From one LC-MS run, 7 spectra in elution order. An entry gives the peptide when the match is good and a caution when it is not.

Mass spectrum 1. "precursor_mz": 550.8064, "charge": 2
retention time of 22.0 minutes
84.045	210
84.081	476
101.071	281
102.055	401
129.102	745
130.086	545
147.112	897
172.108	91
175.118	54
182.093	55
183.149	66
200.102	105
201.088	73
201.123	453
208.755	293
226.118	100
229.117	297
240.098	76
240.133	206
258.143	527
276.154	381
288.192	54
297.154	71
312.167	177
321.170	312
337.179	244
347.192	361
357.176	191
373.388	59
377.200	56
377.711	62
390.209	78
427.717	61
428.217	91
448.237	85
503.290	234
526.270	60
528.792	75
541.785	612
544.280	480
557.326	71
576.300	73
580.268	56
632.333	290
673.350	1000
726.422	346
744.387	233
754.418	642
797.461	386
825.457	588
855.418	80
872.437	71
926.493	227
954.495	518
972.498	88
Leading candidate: RTQGTPLAEK
Chance of being right: 0.85
Mods: none | Share of listed intensity explained: 61% | Bond coverage: 5 of 9 | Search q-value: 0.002 | Residues the ladder does not order: R1-T5
Identified fragments: 84.045 Imm-E-H2O, 84.081 Imm-K-NH3, 101.071 Imm-Q, 102.055 Imm-E, 129.102 y1-H2O, 130.086 y1-NH3, 147.112 y1, 201.088 internal AE, 258.143 y2-H2O, 276.154 y2, 312.167 b6-H2O²⁺, 321.170 b6²⁺, 347.192 y3, 377.711 b7²⁺, 526.270 b5-H2O, 544.280 b5, 557.326 y5, 726.422 a7, 754.418 b7, 797.461 a8, 825.457 b8, 926.493 y9-H2O, 954.495 b9

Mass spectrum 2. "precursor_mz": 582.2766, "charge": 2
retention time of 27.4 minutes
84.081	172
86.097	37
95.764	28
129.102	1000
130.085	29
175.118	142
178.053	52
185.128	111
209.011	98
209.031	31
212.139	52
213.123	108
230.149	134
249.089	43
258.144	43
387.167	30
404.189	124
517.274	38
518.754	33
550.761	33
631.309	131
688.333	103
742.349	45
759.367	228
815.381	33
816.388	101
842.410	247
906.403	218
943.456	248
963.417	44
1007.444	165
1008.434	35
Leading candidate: not identified

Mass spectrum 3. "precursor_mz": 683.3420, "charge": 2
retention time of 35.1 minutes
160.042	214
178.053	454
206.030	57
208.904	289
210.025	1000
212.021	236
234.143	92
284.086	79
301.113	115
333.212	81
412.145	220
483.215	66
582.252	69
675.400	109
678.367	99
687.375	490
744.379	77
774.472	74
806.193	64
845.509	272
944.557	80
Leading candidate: no confident match

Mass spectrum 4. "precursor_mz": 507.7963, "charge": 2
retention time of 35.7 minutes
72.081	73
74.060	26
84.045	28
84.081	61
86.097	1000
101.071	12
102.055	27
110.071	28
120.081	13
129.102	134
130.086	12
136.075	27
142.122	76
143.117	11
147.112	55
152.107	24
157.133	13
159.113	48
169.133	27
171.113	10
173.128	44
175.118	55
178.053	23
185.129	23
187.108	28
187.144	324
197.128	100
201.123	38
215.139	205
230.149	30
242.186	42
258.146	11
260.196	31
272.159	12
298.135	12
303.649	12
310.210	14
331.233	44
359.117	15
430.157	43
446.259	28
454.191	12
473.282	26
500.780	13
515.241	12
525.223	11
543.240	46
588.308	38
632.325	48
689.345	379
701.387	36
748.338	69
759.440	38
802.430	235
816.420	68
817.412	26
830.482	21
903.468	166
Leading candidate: unassigned
Several fragments fit a peptide of similar m/z: ITIGGEDALK, 2+, precursor 508.79. Ions: 147.112 y1, 215.139 b2, 260.196 y2, 331.233 y3, 446.259 y4, 632.325 y6, 689.345 y7, 802.430 y8

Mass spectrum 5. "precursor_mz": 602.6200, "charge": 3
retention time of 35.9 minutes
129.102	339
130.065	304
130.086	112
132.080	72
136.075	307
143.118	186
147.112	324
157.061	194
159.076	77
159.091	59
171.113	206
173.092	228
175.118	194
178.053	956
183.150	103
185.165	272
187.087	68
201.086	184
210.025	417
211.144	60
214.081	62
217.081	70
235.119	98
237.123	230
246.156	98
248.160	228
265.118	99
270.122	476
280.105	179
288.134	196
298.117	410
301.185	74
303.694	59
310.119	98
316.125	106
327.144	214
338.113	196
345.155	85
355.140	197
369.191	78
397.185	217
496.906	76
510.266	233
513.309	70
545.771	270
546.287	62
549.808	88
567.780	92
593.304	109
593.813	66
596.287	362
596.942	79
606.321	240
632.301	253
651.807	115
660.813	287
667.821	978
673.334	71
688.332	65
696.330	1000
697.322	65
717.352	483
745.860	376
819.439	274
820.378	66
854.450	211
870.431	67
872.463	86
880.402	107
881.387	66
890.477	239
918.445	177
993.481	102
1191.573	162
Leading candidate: unassigned

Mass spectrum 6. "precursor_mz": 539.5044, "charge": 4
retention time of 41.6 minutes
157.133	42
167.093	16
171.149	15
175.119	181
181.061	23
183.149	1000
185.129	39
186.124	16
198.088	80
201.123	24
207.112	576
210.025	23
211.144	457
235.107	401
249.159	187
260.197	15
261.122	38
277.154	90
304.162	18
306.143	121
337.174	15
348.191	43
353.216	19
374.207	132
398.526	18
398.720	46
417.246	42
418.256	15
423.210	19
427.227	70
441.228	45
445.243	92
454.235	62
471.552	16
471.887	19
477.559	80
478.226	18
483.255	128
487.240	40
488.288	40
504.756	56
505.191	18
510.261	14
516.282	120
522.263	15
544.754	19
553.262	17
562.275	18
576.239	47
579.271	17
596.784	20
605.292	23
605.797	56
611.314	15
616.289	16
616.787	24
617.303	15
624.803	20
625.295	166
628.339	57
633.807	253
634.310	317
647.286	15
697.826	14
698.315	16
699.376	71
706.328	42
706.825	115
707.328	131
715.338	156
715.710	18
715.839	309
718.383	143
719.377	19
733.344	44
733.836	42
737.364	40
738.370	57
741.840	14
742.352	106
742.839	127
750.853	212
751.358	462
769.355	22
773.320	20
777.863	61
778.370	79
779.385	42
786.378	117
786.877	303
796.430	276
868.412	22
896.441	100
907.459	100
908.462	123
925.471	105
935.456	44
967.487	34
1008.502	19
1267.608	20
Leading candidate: none found

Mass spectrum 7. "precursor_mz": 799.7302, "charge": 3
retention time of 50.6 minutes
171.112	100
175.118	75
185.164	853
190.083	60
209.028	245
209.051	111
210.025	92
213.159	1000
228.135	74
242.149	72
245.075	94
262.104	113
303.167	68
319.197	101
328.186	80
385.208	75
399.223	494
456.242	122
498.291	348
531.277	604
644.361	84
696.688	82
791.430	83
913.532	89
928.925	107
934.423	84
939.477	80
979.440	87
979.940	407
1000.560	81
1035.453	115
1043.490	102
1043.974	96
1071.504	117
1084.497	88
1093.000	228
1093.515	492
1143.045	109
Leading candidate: no peptide assigned

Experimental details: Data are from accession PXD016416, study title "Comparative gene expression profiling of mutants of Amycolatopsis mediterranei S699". Organism: Amycolatopsis mediterranei S699. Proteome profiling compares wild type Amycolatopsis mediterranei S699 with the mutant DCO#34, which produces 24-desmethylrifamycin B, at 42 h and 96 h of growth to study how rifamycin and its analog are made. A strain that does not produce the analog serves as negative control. The sample: material: cells. Protease: trypsin. The experiment used Q Exactive as its mass spectrometer.